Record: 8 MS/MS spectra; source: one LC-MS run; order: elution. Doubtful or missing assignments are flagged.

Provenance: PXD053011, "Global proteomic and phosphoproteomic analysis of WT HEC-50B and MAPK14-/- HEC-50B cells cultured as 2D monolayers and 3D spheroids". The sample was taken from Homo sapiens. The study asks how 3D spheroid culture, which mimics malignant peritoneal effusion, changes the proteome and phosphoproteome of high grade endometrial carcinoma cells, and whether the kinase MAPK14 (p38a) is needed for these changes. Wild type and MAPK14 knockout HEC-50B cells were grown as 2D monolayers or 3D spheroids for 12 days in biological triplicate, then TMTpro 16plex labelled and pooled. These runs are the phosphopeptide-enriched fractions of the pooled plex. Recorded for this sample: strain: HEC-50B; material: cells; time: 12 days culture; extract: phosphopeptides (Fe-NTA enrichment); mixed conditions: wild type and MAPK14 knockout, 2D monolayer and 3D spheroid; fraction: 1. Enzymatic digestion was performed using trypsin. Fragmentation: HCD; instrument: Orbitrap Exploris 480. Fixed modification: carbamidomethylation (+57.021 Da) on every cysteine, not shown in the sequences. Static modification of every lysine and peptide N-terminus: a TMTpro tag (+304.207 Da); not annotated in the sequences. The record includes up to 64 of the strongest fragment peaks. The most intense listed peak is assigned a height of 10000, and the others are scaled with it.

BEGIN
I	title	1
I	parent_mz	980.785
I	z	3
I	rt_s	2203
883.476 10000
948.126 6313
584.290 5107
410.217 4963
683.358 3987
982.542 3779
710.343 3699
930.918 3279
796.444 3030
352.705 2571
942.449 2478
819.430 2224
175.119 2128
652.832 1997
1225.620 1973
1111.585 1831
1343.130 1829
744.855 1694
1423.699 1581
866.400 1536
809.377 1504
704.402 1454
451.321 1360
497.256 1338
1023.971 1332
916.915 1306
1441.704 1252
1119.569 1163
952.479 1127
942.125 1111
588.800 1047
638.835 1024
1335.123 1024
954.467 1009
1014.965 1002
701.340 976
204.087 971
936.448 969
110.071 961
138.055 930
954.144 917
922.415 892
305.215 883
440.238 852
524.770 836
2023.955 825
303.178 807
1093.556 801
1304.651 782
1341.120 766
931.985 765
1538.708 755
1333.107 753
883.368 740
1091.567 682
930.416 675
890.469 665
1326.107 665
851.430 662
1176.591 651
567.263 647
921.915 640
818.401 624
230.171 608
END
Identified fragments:
mz,ion
110.07,imm H
175.12,y1
303.18,y2
305.22,whole tag
352.71,b3 2+
410.22,b4 2+
440.24,y3
497.26,y4
524.77,b7 2+
567.26,y5-NH3
584.29,y5
588.80,b9 2+
652.83,b10 2+
683.36,y6
701.34,b11-H2O 2+
704.40,b3
710.34,b11 2+
744.86,b12-H3PO4 2+
796.44,y7
809.38,b13-H3PO4 2+
819.43,b4
866.40,b14-H3PO4 2+
883.48,y8
890.47,b5
930.92,b15-H3PO4 2+
948.13,precursor-H3PO4 3+
982.54,y9
1023.97,b17-H3PO4 2+
1111.59,y10
1119.57,b8
1176.59,b9
1225.62,y11
1304.65,b10
1423.70,y13-H3PO4
1538.71,y14-H3PO4
2023.96,y20-H3PO4
Peptide: RQDDATGAGQDS[+79.9663]ENEVSLVSGHQR
Estimated confidence: high, 99%
Species: Homo sapiens; Neutral mass: 2939.333 Da

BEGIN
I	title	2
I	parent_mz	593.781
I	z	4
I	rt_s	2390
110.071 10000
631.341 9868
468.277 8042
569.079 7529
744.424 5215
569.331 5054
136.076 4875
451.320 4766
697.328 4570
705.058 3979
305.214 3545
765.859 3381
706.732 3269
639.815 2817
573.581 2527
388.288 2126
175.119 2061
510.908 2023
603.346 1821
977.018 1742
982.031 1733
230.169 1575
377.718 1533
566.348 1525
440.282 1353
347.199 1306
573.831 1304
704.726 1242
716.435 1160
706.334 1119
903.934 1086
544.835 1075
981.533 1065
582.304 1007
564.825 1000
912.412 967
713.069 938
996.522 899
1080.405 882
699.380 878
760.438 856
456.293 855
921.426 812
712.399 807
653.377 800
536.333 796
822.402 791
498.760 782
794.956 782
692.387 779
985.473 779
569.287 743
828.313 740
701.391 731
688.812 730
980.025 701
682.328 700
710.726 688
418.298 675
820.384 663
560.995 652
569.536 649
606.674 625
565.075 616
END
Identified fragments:
mz,ion
110.07,imm H
136.08,imm Y
305.21,whole tag
440.28,a1
451.32,y1
468.28,b1
498.76,b5 2+
566.35,y2
569.29,precursor-H3PO4 4+
569.54,precursor-H3PO4 4+ iso1
582.30,y8-H3PO4 2+
603.35,a2
631.34,b2
639.82,y9-H3PO4 2+
688.81,y9 2+
692.39,y4-H3PO4
697.33,y10-H3PO4 2+
716.44,a3
744.42,b3
765.86,y11-H3PO4 2+
820.38,b11 2+
822.40,y12-H3PO4 2+
903.93,y13-H3PO4 2+
912.41,b13-H3PO4 2+
Peptide: YYLHDDREGEGS[+79.9663]DK
Estimated confidence: high, 99%
Species: Homo sapiens; Neutral mass: 2371.095 Da

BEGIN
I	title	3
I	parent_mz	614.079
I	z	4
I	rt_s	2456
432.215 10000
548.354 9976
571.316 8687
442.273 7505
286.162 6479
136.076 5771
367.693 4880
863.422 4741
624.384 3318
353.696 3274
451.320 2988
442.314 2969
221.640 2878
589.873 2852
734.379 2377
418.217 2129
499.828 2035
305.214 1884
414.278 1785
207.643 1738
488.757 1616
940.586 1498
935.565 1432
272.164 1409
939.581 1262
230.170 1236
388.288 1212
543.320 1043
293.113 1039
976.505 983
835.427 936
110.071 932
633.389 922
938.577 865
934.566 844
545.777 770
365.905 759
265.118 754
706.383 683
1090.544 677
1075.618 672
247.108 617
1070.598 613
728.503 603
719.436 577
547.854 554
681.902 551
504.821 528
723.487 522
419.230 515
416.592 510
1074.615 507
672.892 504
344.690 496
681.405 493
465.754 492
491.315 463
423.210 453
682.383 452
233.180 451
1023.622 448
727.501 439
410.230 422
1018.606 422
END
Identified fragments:
mz,ion
110.07,imm H
136.08,imm Y
221.64,b1 2+
265.12,internal EY-CO
286.16,b2 2+
293.11,internal EY
305.21,whole tag
365.91,y4 3+
367.69,b3 2+
414.28,a1
423.21,b4-H2O 2+
432.22,b4 2+
442.27,b1
442.31,y2 2+
451.32,y1
488.76,b5 2+
491.32,y3-NH3 2+
499.83,y3 2+
543.32,a2
545.78,b6 2+
548.35,y4 2+
571.32,b2
589.87,y5-H3PO4 2+
633.39,y6-H3PO4 2+
682.38,y6 2+
706.38,a3
734.38,b3
835.43,a4
863.42,b4
976.51,b5
1090.54,b6
Peptide: HEYELNST[+79.9663]PDKK
Estimated confidence: fairly high, 95%
Species: Homo sapiens; Neutral mass: 2452.287 Da

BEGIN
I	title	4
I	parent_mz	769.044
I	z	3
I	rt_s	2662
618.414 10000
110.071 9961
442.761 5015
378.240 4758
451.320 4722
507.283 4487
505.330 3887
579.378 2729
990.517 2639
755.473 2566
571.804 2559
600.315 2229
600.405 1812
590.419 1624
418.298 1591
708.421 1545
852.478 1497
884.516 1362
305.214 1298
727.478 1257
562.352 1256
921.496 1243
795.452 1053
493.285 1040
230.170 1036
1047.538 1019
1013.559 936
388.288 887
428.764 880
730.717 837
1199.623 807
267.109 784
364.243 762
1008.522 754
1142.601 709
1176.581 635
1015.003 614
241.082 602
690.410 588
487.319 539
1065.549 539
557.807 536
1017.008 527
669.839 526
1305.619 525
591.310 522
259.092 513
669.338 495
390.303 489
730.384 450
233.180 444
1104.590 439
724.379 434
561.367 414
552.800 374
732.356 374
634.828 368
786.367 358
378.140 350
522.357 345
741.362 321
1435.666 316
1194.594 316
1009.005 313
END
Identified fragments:
mz,ion
110.07,imm H
241.08,internal EE-H2O
259.09,internal EE
267.11,internal HE
305.21,whole tag
378.24,b4 2+
390.30,a1
418.30,b1
442.76,b5 2+
451.32,y1
487.32,b2-H2O
505.33,b2
507.28,b6 2+
561.37,y2-H2O
562.35,y2-NH3
571.80,b7 2+
579.38,y2
590.42,a3
591.31,b8-H2O 2+
600.32,b8 2+
600.41,b3-H2O
618.41,b3
634.83,b9-H2O 2+
690.41,y3-H2O
708.42,y3
727.48,a4
755.47,b4
795.45,y4
852.48,y5
884.52,b5
921.50,y6-H3PO4
1008.52,y7-H3PO4
1013.56,b6
1065.55,y8-H3PO4
1142.60,b7
1194.59,y9-H3PO4
1199.62,b8
Peptide: LSLHEEEGSS[+79.9663]GSEQK
Estimated confidence: low, 60%
Close rivals: LSLHEEEGS[+79.9663]SGSEQK (very low, 35%)
The peaks do not settle the modification site.
Species: Homo sapiens; Neutral mass: 2304.110 Da

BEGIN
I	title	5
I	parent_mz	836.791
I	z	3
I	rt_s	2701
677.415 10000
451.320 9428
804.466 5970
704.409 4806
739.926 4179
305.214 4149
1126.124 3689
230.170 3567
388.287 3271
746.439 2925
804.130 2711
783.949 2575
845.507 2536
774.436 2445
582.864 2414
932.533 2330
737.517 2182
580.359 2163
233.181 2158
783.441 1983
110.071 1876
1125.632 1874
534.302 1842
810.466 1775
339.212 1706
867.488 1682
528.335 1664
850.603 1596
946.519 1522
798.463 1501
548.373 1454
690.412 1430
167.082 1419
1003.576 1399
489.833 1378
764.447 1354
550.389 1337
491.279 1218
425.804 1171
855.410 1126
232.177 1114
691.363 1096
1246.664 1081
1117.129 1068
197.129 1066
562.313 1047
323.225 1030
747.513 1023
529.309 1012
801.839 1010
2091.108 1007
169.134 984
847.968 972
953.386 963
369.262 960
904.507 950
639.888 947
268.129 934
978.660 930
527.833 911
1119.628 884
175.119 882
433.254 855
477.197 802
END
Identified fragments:
mz,ion
305.21,whole tag
339.21,y3 2+
369.26,b1 2+
425.80,b2 2+
451.32,y1
489.83,b4 2+
580.36,y2
582.86,b6 2+
639.89,b8 2+
677.42,y3
704.41,b9 2+
737.52,b1
739.93,b10 2+
746.44,y4-H3PO4
774.44,b11-H2O 2+
783.44,b11 2+
783.95,b11 2+ iso1
804.13,precursor-H3PO4 3+
804.47,precursor-H3PO4 3+ iso1
845.51,y5-H3PO4
850.60,b2
867.49,b13-H3PO4 2+
932.53,y6-H3PO4
978.66,b4
1003.58,y7-H3PO4
1246.66,y10-H3PO4
Peptide: KLGAGEGGEASVS[+79.9663]PEK
Estimated confidence: fairly high, 90%
Close rivals: KLGAGEGGEAS[+79.9663]VSPEK (very low, 5%)
The peaks do not settle the modification site.
Species: Homo sapiens; Neutral mass: 2507.351 Da

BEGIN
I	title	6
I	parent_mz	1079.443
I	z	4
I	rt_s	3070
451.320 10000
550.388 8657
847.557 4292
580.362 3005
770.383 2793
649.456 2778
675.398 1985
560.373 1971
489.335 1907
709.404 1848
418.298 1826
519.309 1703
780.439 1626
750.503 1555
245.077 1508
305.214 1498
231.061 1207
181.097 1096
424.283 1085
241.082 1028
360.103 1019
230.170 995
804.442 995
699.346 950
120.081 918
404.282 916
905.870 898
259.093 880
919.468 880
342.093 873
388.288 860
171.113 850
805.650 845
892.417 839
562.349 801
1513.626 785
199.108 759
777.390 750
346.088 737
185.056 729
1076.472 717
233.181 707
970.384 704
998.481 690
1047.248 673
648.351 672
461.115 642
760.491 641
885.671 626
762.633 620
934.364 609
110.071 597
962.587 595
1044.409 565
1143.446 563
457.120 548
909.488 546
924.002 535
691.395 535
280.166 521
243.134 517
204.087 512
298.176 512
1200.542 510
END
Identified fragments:
mz,ion
110.07,imm H
171.11,internal PT-CO
181.10,internal PT-H2O
199.11,internal PT
231.06,internal DD
241.08,internal EE-H2O
243.13,internal EL
245.08,internal DE
259.09,internal EE
280.17,internal PTV-H2O
298.18,internal PTV
305.21,whole tag
342.09,internal EDD-H2O
360.10,internal EDD
404.28,b1
424.28,y5 2+
451.32,y1
519.31,b2
550.39,y2
648.35,b3
649.46,y3
750.50,y4
777.39,b4
847.56,y5
892.42,b5
905.87,b13-H3PO4 2+
962.59,y6
970.38,b14-H3PO4 2+
1076.47,b7-H3PO4
Peptide: VDEEDS[+79.9663]DEESHHDEM[+15.9949]S[+79.9663]EQEEELEDDPTVVK
Estimated confidence: medium, 65%
Close rivals: VDEEDSDEES[+79.9663]HHDEM[+15.9949]S[+79.9663]EQEEELEDDPTVVK (very low, 20%)
The peaks do not settle the modification site.
Species: Homo sapiens; Neutral mass: 4313.743 Da

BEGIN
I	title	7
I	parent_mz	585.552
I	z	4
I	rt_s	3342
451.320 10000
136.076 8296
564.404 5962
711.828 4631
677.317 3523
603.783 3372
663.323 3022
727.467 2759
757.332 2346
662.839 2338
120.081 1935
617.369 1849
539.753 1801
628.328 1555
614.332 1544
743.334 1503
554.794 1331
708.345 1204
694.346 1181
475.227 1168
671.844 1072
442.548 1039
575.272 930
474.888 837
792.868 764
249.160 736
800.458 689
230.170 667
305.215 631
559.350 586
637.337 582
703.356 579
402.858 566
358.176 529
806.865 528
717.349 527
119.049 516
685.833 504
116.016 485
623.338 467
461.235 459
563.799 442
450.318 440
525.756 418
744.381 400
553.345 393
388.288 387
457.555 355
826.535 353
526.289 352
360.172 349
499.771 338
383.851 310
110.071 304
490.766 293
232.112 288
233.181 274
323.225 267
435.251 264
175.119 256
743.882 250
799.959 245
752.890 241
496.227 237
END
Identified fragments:
mz,ion
110.07,imm H
120.08,imm F
136.08,imm Y
305.22,whole tag
358.18,b3 2+
360.17,b6 3+
383.85,b7 3+
402.86,b8 3+
451.32,y1
475.23,b5 2+
490.77,b6-H3PO4 2+
526.29,b7-H3PO4 2+
539.75,b6 2+
554.79,b8-H3PO4 2+
564.40,y2
575.27,b7 2+
603.78,b8 2+
617.37,b3-H3PO4
628.33,b9-H3PO4 2+
677.32,b9 2+
708.35,b10-H3PO4 2+
727.47,y3
757.33,b10 2+
806.87,b11 2+
826.54,y4
Peptide: SRS[+79.9663]PHEAGFCVYLK
Estimated confidence: medium, 75%
Close rivals: S[+79.9663]RSPHEAGFCVYLK (very low, 25%)
The peaks do not settle the modification site.
Species: Homo sapiens; Neutral mass: 2338.179 Da

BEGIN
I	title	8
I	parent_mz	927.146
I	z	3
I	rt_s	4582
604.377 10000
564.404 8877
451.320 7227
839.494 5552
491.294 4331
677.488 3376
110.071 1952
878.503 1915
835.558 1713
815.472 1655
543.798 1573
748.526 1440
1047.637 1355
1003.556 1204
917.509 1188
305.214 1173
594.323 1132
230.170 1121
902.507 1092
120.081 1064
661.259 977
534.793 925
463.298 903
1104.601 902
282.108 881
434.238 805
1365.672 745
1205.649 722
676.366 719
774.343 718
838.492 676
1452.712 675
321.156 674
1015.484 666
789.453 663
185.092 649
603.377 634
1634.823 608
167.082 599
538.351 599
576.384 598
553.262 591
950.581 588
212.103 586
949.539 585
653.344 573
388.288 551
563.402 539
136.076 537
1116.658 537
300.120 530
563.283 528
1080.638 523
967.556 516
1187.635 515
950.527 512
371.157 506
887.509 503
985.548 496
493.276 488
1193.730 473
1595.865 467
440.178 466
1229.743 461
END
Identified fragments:
mz,ion
212.10,internal PN
282.11,internal PDS-H2O
300.12,internal PDS
305.21,whole tag
371.16,internal PDSA
451.32,y1
463.30,a1
491.29,b1
564.40,y2
576.38,a2
604.38,b2
677.49,y3
748.53,y4
815.47,b4
835.56,y5
902.51,b5
950.58,y6
985.55,b6-H2O
1003.56,b6
1047.64,y7
1104.60,b7
1116.66,y8-H3PO4
1187.64,b8-H2O
1205.65,b8
1229.74,y9-H3PO4
1365.67,b9
1452.71,b10
1634.82,b12-H3PO4
Peptide: WLPNSTTTCSLS[+79.9663]PDSAILK
Estimated confidence: high, 98%
Species: Homo sapiens; Neutral mass: 2778.416 Da